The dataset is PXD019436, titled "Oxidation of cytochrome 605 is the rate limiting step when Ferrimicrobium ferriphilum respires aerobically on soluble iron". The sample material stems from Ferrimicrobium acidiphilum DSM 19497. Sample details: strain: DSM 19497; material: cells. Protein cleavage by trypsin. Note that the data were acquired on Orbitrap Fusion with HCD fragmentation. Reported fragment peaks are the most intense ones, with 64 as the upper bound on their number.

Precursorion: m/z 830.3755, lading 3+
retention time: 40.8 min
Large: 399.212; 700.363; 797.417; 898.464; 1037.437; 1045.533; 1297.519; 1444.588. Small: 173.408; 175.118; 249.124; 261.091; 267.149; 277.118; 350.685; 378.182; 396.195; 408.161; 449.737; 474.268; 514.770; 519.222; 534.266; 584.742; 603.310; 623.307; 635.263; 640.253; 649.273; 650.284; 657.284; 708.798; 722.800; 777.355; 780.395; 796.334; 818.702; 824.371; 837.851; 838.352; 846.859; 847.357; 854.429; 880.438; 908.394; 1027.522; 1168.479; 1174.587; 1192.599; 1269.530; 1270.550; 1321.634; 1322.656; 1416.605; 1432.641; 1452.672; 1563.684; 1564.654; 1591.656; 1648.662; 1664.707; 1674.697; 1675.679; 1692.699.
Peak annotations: 175.118 -> y1+; 249.124 -> int. FT; 261.091 -> int. ME; 277.118 -> int. EF; 350.685 -> y6++; 378.182 -> int. FFT-H2O; 396.195 -> int. FFT; 399.212 -> y7++; 408.161 -> int. MEF; 449.737 -> y8++; 474.268 -> y4+; 519.222 -> b8++; 534.266 -> b4+; 584.742 -> b9++; 603.310 -> y5+; 623.307 -> int. PPELAD; 640.253 -> b10-H2O++; 700.363 -> y6+; 722.800 -> b11++; 777.355 -> b6+; 780.395 -> y7-NH3+; 796.334 -> b12++; 797.417 -> y7+; 824.371 -> prec-H2O+++; 837.851 -> b13-H2O++; 838.352 -> b13-H2O++ isotope; 846.859 -> b13++; 847.357 -> b13++ isotope; 898.464 -> y8+; 908.394 -> b7+; 1027.522 -> y9-H2O+; 1037.437 -> b8+; 1045.533 -> y9+; 1168.479 -> b9+; 1174.587 -> y10-H2O+; 1192.599 -> y10+; 1269.530 -> a10+; 1297.519 -> b10+; 1321.634 -> y11+; 1444.588 -> b11+; 1452.672 -> y12+; 1591.656 -> b12+; 1664.707 -> a13+; 1674.697 -> b13-H2O+; 1675.679 -> b13-NH3+; 1692.699 -> b13+
Sequence: TREFDQMEMEFFTPPELADR (high, 99%)
Mods: none | Monoisotopic mass: 2488.1039 Da | Explained intensity: 91% | Cleavages seen: 13 of 19 | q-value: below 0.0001 | Observed mass: 2488.105 Da